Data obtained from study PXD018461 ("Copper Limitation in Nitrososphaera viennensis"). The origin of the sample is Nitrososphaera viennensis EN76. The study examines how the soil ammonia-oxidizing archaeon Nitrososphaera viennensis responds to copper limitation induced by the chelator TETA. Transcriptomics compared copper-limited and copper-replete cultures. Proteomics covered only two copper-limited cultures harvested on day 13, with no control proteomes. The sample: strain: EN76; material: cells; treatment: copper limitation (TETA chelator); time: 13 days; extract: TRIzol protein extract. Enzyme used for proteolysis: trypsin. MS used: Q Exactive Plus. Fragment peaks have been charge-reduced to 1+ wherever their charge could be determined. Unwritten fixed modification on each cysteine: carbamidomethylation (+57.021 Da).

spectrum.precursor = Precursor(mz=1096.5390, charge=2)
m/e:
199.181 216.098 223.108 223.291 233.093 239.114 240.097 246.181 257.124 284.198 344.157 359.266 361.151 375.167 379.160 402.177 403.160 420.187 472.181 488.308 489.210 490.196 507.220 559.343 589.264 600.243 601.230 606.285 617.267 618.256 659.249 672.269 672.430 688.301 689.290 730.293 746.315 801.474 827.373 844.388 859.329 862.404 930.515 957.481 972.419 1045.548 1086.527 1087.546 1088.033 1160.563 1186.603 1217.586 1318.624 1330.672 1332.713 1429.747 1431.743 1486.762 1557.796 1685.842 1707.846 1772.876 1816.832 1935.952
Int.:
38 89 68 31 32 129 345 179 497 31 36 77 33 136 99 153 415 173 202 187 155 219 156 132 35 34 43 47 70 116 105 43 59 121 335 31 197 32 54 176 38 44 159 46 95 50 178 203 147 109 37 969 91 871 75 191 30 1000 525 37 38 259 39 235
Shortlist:
1) QQYSQAGVLGDDEELAEIVK [near certain, 99%]
PTMs: none | Elemental formula: C94H150N24O36 | Precursor mass error: -0.5 ppm | Share of listed intensity explained: 85% | Species: Nitrososphaera viennensis | Order not fixed by the main ion series: V19-K20
Annotation:
1486.76	y(14)
1217.59	y(11)
1330.67	y(12)
1557.80	y(15)
257.12	b(2)
403.16	b(3)-NH3
240.10	b(2)-NH3
689.29	b(6)-NH3
1772.88	y(17)
1935.95	y(18)
490.20	b(4)-NH3
1087.55	prec-H2O++
746.32	b(7)-NH3
1429.75	y(13)
488.31	y(4)
246.18	y(2)
844.39	b(8)-H2O
420.19	b(3)
930.52	y(8)
507.22	b(4)
489.21	b(4)-H2O
402.18	b(3)-H2O
1088.03	prec-NH3++
559.34	y(5)
239.11	b(2)-H2O
688.30	b(6)-H2O
618.26	b(5)-NH3
1160.56	y(10)
379.16	internal QYS
216.10	internal SQ
359.27	y(3)
617.27	b(5)-H2O
672.43	y(6)
1045.55	y(9)
957.48	b(9)-H2O
862.40	b(8)
1685.84	y(16)
344.16	internal SQAG
361.15	internal QYS-H2O
801.47	y(7)